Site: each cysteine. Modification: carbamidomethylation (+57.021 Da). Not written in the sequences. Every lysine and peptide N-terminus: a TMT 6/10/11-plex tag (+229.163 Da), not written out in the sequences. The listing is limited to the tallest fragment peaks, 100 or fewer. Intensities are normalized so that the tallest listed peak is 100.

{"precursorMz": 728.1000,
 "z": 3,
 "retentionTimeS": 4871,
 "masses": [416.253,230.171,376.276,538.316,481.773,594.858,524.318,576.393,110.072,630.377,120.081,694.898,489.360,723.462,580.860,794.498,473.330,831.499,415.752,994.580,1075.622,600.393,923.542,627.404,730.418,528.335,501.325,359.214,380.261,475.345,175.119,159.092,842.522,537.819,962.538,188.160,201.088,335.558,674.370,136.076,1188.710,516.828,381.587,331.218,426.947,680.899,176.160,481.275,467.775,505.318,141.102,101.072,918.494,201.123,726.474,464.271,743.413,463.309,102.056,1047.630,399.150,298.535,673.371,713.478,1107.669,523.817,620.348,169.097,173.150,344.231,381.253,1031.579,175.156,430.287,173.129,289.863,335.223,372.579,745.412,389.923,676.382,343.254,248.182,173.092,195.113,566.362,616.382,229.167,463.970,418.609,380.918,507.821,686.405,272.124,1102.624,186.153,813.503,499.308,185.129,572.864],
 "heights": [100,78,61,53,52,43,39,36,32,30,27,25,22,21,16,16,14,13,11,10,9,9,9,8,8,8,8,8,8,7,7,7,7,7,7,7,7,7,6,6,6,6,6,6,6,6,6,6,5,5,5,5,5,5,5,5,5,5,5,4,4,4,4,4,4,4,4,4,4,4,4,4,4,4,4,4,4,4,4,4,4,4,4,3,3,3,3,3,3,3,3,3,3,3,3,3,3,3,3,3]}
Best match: EKDMLLAEAFSLK
Match probability: 0.99
Also possible: none
Mods: only the fixed ones; Molecular formula: C91[13C]12H171N18[15N]3O27S; Explained intensity: 62%; Bonds covered: 11 of 12; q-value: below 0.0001; Organism: Mus musculus; Precursor neutral mass: 2181.278 Da; Order taken from the database: K2-D3
Fragment assignments:
y1	376.276
y2	489.360
y3	576.393
y4	723.462
y5	794.498
y6	923.542
y7	994.580
y8	1107.669
b1	359.214
b3	831.499
b3++	416.253
b4	962.538
b4++	481.773
b5	1075.622
b5++	538.316
b6	1188.710
b6++	594.858
b7++	630.377
b8++	694.898
b9++	730.418
a1	331.218
a5	1047.630
int. AE-CO	173.092
int. SL-CO	173.129
int. LA	185.129
int. AE	201.088
int. SL	201.123
int. AEA	272.124
imm. E	102.056
imm. F	120.081
tag ion	230.171
Probably mixed in: TVAVLEHQLVEVEETVR (3+), giving y1 175.119, b2 430.287, b3 501.325, b4 600.393, b5 713.478, b6 842.522

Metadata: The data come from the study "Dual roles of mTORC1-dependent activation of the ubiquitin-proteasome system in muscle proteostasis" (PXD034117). In terms of species, the sample is from Mus musculus. Experimental condition: material: skeletal muscle. The digestion used trypsin. Measured on Q Exactive HF.